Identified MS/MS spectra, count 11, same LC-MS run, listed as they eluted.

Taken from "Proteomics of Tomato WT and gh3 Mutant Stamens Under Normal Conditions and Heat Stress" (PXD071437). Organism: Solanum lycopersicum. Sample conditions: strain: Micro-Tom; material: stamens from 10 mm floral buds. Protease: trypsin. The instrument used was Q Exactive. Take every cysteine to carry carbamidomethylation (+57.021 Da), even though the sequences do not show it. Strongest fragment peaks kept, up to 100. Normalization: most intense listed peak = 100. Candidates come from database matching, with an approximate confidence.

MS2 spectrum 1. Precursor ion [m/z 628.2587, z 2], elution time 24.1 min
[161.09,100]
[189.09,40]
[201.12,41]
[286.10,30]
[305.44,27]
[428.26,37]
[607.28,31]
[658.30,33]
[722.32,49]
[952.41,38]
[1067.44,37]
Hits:
#1 TSDTEDDGIM(+15.99)R [fairly confident, 90%]
Fragment annotation: 161.09 (a2), 189.09 (b2), 286.10 (b3-H2O), 428.26 (y4-CH4SO), 607.28 (y5), 722.32 (y6), 952.41 (y8), 1067.44 (y9)

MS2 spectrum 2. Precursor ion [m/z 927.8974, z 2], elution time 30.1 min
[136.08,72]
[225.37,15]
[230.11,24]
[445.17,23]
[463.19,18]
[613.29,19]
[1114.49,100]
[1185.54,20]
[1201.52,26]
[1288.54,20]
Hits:
#1 QTYSSSSPSTTDSDTYK [fairly confident, 90%]
Fragment annotation: 136.08 (imm Y), 230.11 (b2), 463.19 (b4-NH3), 613.29 (y5), 1114.49 (y10), 1201.52 (y11), 1288.54 (y12)

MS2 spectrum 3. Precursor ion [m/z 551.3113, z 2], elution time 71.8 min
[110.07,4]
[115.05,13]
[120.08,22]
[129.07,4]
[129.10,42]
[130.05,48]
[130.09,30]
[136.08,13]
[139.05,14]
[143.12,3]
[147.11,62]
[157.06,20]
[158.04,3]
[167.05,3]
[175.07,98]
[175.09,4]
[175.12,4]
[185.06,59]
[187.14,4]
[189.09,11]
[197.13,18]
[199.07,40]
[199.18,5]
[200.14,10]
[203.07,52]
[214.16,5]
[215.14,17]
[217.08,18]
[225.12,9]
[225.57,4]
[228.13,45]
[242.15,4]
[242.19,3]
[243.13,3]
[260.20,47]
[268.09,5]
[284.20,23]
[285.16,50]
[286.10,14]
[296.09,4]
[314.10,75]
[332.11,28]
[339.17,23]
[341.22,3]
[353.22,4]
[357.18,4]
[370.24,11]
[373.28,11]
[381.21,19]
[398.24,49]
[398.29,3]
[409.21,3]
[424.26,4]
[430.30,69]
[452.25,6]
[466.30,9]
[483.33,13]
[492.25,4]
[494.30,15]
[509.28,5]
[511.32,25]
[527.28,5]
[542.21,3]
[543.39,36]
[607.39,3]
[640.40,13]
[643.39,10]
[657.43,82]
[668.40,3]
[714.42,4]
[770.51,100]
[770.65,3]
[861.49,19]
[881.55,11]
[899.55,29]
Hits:
#1 DSELNLGLIK [confident, 99%]
Fragment annotation: 129.10 (y1-H2O), 130.09 (y1-NH3), 147.11 (y1), 175.07 (a2), 185.06 (b2-H2O), 189.09 (internal SE-CO), 199.07 (internal SE-H2O), 200.14 (internal LN-CO), 203.07 (b2), 215.14 (internal EL-CO), 217.08 (internal SE), 225.12 (internal EL-H2O), 228.13 (internal LN), 242.19 (y2-H2O), 243.13 (internal EL), 260.20 (y2), 284.20 (internal LGL), 285.16 (internal NLG), 314.10 (b3-H2O), 332.11 (b3), 339.17 (internal ELN-H2O), 341.22 (internal LNL), 357.18 (internal ELN), 373.28 (y3), 398.24 (internal LNLG), 430.30 (y4), 542.21 (b5-NH3), 543.39 (y5), 640.40 (y6-NH3), 657.43 (y6), 770.51 (y7), 881.55 (y8-H2O), 899.55 (y8)

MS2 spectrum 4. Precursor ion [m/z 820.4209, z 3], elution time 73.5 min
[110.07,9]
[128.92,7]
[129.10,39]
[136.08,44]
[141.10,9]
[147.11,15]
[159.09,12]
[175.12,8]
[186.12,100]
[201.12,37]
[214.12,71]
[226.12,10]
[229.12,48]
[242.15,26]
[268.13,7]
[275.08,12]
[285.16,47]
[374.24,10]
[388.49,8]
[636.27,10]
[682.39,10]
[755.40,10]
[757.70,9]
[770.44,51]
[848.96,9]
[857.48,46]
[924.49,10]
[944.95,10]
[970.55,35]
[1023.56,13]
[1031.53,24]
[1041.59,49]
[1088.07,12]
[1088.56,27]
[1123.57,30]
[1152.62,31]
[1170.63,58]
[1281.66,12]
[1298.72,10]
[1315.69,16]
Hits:
#1 NVALSIDSDKTYEVELHDAVLK [fairly confident, 90%]
Fragment annotation: 110.07 (imm H), 129.10 (y1-H2O), 136.08 (imm Y), 147.11 (y1), 186.12 (a2), 201.12 (internal LS), 214.12 (b2), 268.13 (b3-NH3), 285.16 (b3), 682.39 (y6), 1023.56 (y9), 1031.53 (y18²⁺), 1088.07 (y19²⁺), 1088.56 (y19²⁺ M+1), 1123.57 (y20²⁺), 1152.62 (y10), 1315.69 (y11)
Further peaks fit a co-eluting peptide: EVLQEALSPLGEGAVK, charge 2, m/z 820.45; its peaks: 229.12 (b2), 374.24 (y4), 770.44 (y8), 857.48 (y9), 1041.59 (y11)

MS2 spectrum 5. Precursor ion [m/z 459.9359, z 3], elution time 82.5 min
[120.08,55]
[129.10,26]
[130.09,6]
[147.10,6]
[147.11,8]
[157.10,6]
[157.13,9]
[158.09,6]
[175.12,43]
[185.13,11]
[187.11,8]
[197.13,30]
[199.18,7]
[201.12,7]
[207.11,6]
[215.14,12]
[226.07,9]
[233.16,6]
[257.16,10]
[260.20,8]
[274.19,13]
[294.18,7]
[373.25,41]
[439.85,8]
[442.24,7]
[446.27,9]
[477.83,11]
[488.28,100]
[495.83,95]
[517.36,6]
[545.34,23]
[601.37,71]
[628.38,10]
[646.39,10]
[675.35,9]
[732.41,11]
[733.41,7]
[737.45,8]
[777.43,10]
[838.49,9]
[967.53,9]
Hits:
#1 KLFGVTMLDVVR [confident, 99%]
Fragment annotation: 120.08 (imm F), 129.10 (internal GV-CO), 157.10 (internal GV), 158.09 (y1-NH3), 175.12 (y1), 201.12 (internal VT), 257.16 (y2-NH3), 274.19 (y2), 373.25 (y3), 446.27 (b4), 488.28 (y4), 545.34 (b5), 601.37 (y5), 628.38 (b6-H2O), 646.39 (b6), 732.41 (y6), 777.43 (b7)

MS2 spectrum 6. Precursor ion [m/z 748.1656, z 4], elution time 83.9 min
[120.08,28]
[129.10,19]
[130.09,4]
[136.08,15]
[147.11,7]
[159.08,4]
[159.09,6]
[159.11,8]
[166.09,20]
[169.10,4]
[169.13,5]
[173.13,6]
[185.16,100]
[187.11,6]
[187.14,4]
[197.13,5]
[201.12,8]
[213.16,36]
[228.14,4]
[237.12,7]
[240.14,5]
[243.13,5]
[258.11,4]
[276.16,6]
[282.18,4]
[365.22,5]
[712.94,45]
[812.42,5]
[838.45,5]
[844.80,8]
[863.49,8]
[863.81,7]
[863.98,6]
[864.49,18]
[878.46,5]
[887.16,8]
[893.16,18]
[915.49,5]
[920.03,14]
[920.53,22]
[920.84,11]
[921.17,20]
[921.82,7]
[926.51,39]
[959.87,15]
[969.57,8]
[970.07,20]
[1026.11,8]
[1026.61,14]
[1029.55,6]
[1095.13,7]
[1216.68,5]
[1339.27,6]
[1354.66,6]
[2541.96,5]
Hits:
#1 LVTSGTENHLVLWDLRPLGLTGNKVEK [fairly confident, 90%]
Fragment annotation: 129.10 (y1-H2O), 130.09 (y1-NH3), 147.11 (y1), 159.08 (internal GT), 159.09 (imm W), 173.13 (internal VT-CO), 185.16 (a2), 201.12 (internal VT), 213.16 (b2), 276.16 (y2), 712.94 (y13²⁺), 844.80 (y22³⁺), 863.49 (y15²⁺), 863.81 (y23³⁺), 920.03 (y16²⁺), 920.53 (y16²⁺ M+1), 926.51 (y25³⁺), 969.57 (y17²⁺), 1026.11 (y18²⁺), 1026.61 (y18²⁺ M+1)

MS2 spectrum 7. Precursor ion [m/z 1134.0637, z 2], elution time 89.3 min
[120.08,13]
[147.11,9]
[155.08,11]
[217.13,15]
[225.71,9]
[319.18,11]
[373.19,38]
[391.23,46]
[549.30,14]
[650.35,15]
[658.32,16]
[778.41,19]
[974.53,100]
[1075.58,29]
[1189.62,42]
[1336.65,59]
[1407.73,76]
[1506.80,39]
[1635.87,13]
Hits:
#1 MAGPFQEVAFNTPVGATSAPFK [confident, 99%]
Fragment annotation: 120.08 (imm F), 147.11 (y1), 155.08 (internal GP), 373.19 (internal PFQ), 391.23 (y3), 549.30 (y5), 650.35 (y6), 778.41 (y8), 974.53 (y10), 1075.58 (y11), 1189.62 (y12), 1407.73 (y14), 1506.80 (y15)

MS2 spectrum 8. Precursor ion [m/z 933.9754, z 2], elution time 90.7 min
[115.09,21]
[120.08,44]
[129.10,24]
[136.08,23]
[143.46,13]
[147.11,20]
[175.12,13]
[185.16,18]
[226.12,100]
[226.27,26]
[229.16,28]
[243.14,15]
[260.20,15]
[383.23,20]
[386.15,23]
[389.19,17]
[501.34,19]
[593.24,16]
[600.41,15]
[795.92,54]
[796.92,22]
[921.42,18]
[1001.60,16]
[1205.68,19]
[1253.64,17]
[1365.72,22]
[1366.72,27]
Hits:
#1 EFPQCGFSNTVVQILK [confident, 99%]
Fragment annotation: 120.08 (imm F), 129.10 (y1-H2O), 147.11 (y1), 260.20 (y2), 386.15 (internal PQC), 501.34 (y4), 600.41 (y5), 795.92 (y14²⁺), 1001.60 (y9), 1205.68 (y11), 1365.72 (y12), 1366.72 (y12 M+1)

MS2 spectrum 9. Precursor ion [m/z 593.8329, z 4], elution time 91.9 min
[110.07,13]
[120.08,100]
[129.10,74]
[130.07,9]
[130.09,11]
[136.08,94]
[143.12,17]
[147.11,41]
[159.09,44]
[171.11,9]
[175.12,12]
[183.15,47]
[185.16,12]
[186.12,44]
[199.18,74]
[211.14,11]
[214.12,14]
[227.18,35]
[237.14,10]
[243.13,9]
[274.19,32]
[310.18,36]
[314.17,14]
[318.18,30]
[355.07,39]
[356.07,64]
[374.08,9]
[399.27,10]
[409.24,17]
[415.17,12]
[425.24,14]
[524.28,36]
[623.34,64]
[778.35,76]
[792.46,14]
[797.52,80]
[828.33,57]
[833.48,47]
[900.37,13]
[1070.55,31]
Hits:
#1 LLVHESIYDKVLEPLVDVYK [fairly confident, 90%]
Fragment annotation: 110.07 (imm H), 129.10 (y1-H2O), 130.09 (y1-NH3), 136.08 (imm Y), 147.11 (y1), 199.18 (a2), 227.18 (b2), 310.18 (y2), 314.17 (internal VDV), 409.24 (y3), 425.24 (internal PLVD), 524.28 (y4), 623.34 (y5), 792.46 (b7), 833.48 (y7), 1070.55 (b9)

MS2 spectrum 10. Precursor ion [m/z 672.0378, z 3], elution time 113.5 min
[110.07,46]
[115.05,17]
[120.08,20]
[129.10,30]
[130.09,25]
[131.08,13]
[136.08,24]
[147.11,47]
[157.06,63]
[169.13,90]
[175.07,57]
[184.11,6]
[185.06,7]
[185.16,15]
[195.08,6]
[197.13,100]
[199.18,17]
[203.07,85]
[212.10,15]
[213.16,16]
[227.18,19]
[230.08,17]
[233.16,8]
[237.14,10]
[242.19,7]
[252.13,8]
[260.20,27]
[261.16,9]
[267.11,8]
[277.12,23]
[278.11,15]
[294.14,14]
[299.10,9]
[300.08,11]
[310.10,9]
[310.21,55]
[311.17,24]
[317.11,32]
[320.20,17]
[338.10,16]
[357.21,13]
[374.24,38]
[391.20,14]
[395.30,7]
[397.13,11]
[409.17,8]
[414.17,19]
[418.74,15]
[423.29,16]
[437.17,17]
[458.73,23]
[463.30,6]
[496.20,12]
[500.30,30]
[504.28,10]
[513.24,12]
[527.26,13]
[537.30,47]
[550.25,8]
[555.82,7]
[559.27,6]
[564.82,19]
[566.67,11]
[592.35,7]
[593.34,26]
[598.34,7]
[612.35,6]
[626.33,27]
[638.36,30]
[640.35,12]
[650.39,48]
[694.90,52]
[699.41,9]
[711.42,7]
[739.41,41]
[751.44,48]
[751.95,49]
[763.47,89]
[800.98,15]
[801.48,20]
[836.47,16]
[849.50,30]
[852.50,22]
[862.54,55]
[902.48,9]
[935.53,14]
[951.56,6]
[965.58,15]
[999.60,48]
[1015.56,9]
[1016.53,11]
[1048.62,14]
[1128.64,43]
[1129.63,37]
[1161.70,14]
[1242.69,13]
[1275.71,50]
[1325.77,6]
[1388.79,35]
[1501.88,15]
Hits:
#1 SDNPVILFEHVLLYNLK [confident, 99%]
Fragment annotation: 110.07 (imm H), 120.08 (imm F), 129.10 (y1-H2O), 130.09 (y1-NH3), 136.08 (imm Y), 147.11 (y1), 169.13 (internal PV-CO), 175.07 (a2), 184.11 (internal NP-CO), 185.06 (b2-H2O), 185.16 (internal VI-CO), 197.13 (internal PV), 199.18 (internal IL-CO), 203.07 (b2), 212.10 (internal NP), 213.16 (internal VI), 227.18 (internal IL), 230.08 (internal DN), 233.16 (internal LF-CO), 237.14 (internal HV), 242.19 (y2-H2O), 260.20 (y2), 261.16 (internal LF), 267.11 (internal EH), 277.12 (internal FE), 278.11 (internal YN), 299.10 (b3-H2O), 300.08 (b3-NH3), 310.21 (internal PVI), 311.17 (internal NPV), 317.11 (b3), 357.21 (y3-NH3), 374.24 (y3), 391.20 (internal LYN), 397.13 (b4-NH3), 423.29 (internal PVIL), 463.30 (internal HVLL), 496.20 (b5-NH3), 500.30 (y8²⁺), 504.28 (internal LLYN), 527.26 (internal LFEH), 537.30 (y4), 555.82 (y9-H2O²⁺), 564.82 (y9²⁺), 566.67 (y14³⁺), 626.33 (b11²⁺), 638.36 (y10²⁺), 650.39 (y5), 694.90 (y11²⁺), 699.41 (internal PVILFE), 751.44 (y12²⁺), 751.95 (y12²⁺ M+1), 763.47 (y6), 800.98 (y13²⁺), 801.48 (y13²⁺ M+1), 849.50 (y14²⁺), 862.54 (y7), 999.60 (y8), 1128.64 (y9), 1275.71 (y10), 1388.79 (y11), 1501.88 (y12)

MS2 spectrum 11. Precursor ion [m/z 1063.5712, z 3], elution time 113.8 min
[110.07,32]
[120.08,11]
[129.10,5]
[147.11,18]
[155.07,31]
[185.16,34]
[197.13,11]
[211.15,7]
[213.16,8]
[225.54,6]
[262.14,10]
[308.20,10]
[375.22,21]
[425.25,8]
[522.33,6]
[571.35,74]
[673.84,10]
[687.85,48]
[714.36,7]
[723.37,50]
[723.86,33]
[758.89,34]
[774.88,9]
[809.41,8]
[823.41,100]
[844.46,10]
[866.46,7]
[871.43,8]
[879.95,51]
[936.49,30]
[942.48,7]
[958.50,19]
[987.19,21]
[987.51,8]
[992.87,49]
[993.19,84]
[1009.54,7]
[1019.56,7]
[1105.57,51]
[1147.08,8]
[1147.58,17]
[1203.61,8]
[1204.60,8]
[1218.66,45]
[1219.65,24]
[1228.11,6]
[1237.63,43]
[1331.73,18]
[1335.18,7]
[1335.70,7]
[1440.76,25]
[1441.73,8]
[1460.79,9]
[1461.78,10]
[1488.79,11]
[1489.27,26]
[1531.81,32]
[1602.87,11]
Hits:
#1 LVPPLTITEQELDHAAEILFNCLPVLDK [confident, 99%]
Fragment annotation: 110.07 (imm H), 120.08 (imm F), 129.10 (y1-H2O), 147.11 (y1), 185.16 (a2), 213.16 (b2), 262.14 (y2), 308.20 (internal PPL), 375.22 (y3), 522.33 (internal PPLTI), 571.35 (y5), 844.46 (y7), 958.50 (y8), 1105.57 (y9), 1218.66 (y10), 1228.11 (y21²⁺), 1331.73 (y11), 1335.18 (y23²⁺), 1460.79 (y12), 1461.78 (y12 M+1), 1488.79 (y26²⁺), 1531.81 (y13), 1602.87 (y14)